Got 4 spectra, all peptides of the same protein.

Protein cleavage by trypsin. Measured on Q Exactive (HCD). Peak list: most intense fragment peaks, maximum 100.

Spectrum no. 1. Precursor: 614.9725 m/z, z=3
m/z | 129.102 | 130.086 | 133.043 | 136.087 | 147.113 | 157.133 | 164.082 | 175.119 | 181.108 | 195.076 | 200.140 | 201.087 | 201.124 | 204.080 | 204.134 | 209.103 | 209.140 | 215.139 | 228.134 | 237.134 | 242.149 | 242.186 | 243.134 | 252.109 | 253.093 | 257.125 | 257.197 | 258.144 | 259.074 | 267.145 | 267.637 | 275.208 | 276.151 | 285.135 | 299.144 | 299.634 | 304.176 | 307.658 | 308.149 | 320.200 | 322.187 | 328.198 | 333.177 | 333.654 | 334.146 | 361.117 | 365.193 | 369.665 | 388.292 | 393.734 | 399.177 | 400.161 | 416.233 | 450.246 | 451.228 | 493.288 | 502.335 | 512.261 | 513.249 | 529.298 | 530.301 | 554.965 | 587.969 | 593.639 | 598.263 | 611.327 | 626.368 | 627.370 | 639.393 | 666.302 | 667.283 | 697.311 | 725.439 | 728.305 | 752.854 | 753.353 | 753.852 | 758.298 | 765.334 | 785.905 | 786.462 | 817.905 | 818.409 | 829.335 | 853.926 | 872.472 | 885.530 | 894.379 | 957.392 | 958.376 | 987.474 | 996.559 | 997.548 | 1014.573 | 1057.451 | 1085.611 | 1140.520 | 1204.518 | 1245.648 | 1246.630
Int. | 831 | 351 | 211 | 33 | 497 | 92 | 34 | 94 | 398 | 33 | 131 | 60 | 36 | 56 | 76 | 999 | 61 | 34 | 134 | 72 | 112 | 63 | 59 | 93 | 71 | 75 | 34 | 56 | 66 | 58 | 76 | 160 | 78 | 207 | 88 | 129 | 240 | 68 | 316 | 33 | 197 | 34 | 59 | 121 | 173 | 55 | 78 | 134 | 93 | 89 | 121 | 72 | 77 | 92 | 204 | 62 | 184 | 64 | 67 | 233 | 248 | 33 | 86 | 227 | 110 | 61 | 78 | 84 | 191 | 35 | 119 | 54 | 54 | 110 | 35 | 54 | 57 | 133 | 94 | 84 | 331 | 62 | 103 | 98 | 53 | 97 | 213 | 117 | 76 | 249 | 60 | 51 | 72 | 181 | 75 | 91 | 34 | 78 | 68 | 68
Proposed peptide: HALQ(deam)M(ox)C(cam)AEVFHNLKK
Estimated probability: 99%
Fragment matches:
- 209.103: b_2
- 129.102: y_1-18
- 147.113: y_1
- 181.108: a_2
- 130.086: y_1-17
- 786.462: y_6
- 958.376: b_8
- 304.176: b_3-18
- 593.639: precursor-64^3
- 885.530: y_7
- 133.043: C(cam) immonium
- 285.135: int. FH
- 451.228: b_4
- 322.187: b_3
- 639.393: y_5
- 502.335: y_4
- 1014.573: y_8
- 275.208: y_2
- 228.134: int. NL
- 758.298: b_6
- 200.140: int. NL-28
- 299.634: b_5^2
- 399.177: int. FHN
- 894.379: b_8-64
- 598.263: b_5
- 728.305: b_12^2
- 818.409: y_13^2 iso1
- 829.335: b_7
- 765.334: b_7-64
- 252.109: int. HN
- 388.292: y_3
- 1085.611: y_9
- 393.734: y_6^2
- 785.905: y_13-64^2
- 1204.518: b_10
- 365.193: int. HNL
- 1057.451: b_9
- 997.548: y_8-17
- 1245.648: y_10
- 513.249: int. EVFH
- 512.261: int. FHNL
- 242.186: int. LK
- 817.905: y_13^2
- 493.288: int. HNLK
- 201.087: int. AE
- 243.134: int. LQ(deam)
- 753.852: y_12-17^2 iso2
- 361.117: int. C(cam)AE
- 753.353: y_12-17^2 iso1
- 996.559: y_8-18
- 752.854: y_12-17^2
- 257.197: y_2-18
- 215.139: int. LQ(deam)-28
- 1140.520: b_10-64
- 320.200: y_5^2

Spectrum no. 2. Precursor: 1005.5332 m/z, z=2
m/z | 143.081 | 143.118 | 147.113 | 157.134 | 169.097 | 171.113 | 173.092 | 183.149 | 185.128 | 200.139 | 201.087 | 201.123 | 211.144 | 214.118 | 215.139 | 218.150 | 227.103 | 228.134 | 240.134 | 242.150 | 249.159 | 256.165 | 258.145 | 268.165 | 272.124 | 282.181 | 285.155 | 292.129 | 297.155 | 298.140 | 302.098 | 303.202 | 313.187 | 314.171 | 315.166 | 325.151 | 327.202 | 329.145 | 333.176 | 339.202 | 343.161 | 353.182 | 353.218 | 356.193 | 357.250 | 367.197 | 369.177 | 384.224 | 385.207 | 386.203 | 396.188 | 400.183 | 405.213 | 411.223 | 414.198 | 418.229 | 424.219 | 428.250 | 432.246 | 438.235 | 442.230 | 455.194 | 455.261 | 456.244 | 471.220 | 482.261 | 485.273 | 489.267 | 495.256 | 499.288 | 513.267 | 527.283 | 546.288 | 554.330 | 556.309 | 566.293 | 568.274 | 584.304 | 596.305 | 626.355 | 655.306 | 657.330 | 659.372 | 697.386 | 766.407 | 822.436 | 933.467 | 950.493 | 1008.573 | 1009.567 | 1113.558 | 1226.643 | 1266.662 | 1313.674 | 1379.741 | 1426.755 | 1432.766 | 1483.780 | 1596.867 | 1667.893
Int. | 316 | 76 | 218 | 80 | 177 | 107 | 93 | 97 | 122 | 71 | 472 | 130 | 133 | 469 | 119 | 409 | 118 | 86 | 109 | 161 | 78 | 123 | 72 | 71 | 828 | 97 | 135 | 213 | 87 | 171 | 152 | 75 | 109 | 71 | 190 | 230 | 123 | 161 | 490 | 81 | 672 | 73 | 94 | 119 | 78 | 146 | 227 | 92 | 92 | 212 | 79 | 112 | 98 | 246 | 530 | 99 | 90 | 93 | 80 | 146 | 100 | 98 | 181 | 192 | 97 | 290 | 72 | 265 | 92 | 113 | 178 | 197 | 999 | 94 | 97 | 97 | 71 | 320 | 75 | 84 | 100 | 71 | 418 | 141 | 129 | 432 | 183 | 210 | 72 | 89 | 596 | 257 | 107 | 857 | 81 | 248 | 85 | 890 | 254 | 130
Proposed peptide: AAAEALGLSLYQYIGGVN(deam)AK
Estimated probability: 99%
Fragment matches:
- 546.288: y_6
- 1483.780: y_14
- 1313.674: y_12
- 272.124: int. AAE
- 343.161: b_4
- 1113.558: y_10
- 414.198: b_5
- 333.176: y_3
- 201.087: int. AE
- 214.118: b_3
- 822.436: y_8
- 659.372: y_7
- 218.150: y_2
- 584.304: b_7
- 143.081: b_2
- 489.267: y_5
- 1226.643: y_11
- 1596.867: y_15
- 1426.755: y_13
- 325.151: b_4-18
- 147.113: y_1
- 292.129: int. YQ
- 386.203: a_5
- 950.493: y_9
- 527.283: b_6
- 315.166: y_3-18
- 933.467: y_9-17
- 329.145: int. GGVN(deam)
- 242.150: int. ALG
- 697.386: b_8
- 201.123: y_2-17
- 1667.893: y_16
- 766.407: b_9-18
- 327.202: int. IGGV
- 185.128: int. AL
- 499.288: a_6
- 240.134: int. GLS-18
- 171.113: int. LG
- 405.213: int. LYQ
- 455.194: int. YQY
- 556.309: a_7
- 566.293: b_7-18
- 173.092: int. AE-28
- 385.207: int. AEAL
- 228.134: int. IGG
- 432.246: y_4
- 157.134: int. AL-28
- 396.188: b_5-18
- 143.118: int. LG-28
- 258.145: int. GLS
- 568.274: int. LYQY
- 314.171: int. EAL
- 200.139: y_2-18

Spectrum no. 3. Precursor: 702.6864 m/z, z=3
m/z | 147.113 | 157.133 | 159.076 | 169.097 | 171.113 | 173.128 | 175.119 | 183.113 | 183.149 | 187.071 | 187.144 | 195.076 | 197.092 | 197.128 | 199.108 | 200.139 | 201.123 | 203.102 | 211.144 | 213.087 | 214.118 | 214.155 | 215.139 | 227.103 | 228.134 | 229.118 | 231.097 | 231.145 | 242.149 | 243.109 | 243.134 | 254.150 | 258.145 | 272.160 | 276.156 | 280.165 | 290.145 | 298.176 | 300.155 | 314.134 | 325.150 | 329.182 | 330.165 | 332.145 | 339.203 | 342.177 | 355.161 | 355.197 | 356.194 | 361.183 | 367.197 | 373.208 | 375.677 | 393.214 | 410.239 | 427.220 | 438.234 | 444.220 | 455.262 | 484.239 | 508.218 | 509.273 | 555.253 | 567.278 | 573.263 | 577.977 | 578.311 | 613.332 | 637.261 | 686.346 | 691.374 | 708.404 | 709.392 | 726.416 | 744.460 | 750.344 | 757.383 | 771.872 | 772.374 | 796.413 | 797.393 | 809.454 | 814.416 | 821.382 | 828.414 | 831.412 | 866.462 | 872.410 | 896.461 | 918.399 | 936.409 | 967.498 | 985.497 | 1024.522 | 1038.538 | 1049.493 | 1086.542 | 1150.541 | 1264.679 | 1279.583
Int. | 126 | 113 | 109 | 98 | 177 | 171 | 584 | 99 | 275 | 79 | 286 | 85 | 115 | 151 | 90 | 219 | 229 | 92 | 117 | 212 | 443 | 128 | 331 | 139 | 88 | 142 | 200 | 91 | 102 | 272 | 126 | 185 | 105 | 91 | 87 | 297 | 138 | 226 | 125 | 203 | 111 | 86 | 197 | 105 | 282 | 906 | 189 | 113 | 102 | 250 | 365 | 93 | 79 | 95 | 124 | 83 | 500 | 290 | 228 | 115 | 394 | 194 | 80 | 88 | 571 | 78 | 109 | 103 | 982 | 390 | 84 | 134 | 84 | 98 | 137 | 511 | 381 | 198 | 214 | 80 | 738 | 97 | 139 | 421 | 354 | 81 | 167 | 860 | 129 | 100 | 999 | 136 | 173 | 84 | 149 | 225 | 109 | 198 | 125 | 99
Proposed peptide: VNQIGTLTETLDAIEM(ox)AN(deam)R
Estimated probability: 99%
Fragment matches:
- 936.409: y_8
- 637.261: y_5
- 342.177: b_3
- 872.410: y_8-64
- 175.119: y_1
- 573.263: y_5-64
- 750.344: y_6
- 438.234: b_4-17
- 214.118: b_2
- 821.382: y_7
- 508.218: y_4
- 686.346: y_6-64
- 757.383: y_7-64
- 444.220: y_4-64
- 361.183: y_3
- 455.262: b_4
- 1049.493: y_9
- 314.134: int. TET-18
- 1150.541: y_10
- 330.165: int. TLD
- 254.150: int. IGT-18
- 985.497: y_9-64
- 290.145: y_2
- 708.404: b_7-18
- 300.155: int. LDA
- 197.092: b_2-17
- 325.150: b_3-17
- 1086.542: y_10-64
- 332.145: int. TET
- 613.332: b_6
- 356.194: int. NQI
- 918.399: y_8-18
- 1279.583: y_11
- 726.416: b_7
- 809.454: b_8-18
- 373.208: int. GTLT
- 272.160: int. IGT
- 709.392: b_7-17
- 375.677: y_6^2

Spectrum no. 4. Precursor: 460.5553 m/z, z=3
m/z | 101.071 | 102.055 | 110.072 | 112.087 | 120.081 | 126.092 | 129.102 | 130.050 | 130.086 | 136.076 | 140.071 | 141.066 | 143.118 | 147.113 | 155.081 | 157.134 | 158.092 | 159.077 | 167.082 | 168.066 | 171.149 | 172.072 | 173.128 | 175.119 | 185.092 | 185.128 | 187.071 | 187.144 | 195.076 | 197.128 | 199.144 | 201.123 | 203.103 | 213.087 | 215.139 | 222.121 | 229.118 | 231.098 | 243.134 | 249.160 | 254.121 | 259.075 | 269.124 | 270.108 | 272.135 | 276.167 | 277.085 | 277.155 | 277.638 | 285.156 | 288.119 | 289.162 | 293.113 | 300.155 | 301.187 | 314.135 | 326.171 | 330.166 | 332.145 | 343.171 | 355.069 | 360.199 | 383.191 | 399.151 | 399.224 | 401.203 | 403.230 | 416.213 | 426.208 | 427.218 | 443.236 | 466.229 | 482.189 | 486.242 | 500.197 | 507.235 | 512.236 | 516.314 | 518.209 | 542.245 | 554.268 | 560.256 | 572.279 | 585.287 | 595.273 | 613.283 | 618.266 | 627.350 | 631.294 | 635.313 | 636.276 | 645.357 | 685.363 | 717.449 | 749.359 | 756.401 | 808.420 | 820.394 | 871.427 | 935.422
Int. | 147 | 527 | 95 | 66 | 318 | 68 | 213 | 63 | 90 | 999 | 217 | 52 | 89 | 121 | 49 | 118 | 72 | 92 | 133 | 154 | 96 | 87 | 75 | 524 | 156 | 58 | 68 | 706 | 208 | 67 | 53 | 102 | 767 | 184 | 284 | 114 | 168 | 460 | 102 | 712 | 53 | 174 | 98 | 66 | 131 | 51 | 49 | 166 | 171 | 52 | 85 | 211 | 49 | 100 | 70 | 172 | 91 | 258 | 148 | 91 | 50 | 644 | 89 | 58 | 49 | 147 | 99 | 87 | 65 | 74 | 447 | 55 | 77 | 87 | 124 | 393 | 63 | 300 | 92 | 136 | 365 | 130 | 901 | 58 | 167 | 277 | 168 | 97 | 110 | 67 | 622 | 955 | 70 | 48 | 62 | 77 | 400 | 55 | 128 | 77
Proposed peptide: TETLDAIEM(ox)ANR
Estimated probability: 99%
Fragment matches:
- 572.279: y_5-64
- 203.103: a_2
- 360.199: y_3
- 636.276: y_5
- 102.055: E immonium
- 175.119: y_1
- 231.098: b_2
- 443.236: y_4-64
- 507.235: y_4
- 613.283: b_6-18
- 330.166: int. TLD
- 289.162: y_2
- 213.087: b_2-18
- 314.135: b_3-18
- 618.266: y_5-18
- 332.145: b_3
- 401.203: int. TLDA
- 542.245: b_5-18
- 272.135: y_2-17
- 560.256: b_5
- 871.427: y_8-64
- 222.121: y_4-64^2
- 631.294: b_6
- 300.155: int. LDA
- 343.171: y_3-17
- 756.401: y_7-64
- 935.422: y_8
- 427.218: b_4-18
- 158.092: y_1-17
- 685.363: y_6-64
- 112.087: R-17 immonium
- 749.359: y_6
- 820.394: y_7
- 254.121: y_4^2

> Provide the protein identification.
Enolase (eno, A3DBQ5, Acetivibrio thermocellus).

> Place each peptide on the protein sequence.
AAAEALGLSLYQYIGGVNAK (124-143), HALQMCAEVFHNLKK (180-194), VNQIGTLTETLDAIEMANR (342-360), TETLDAIEMANR (349-360).

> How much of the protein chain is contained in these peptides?
Covered: 54 of 433 residues = 12%.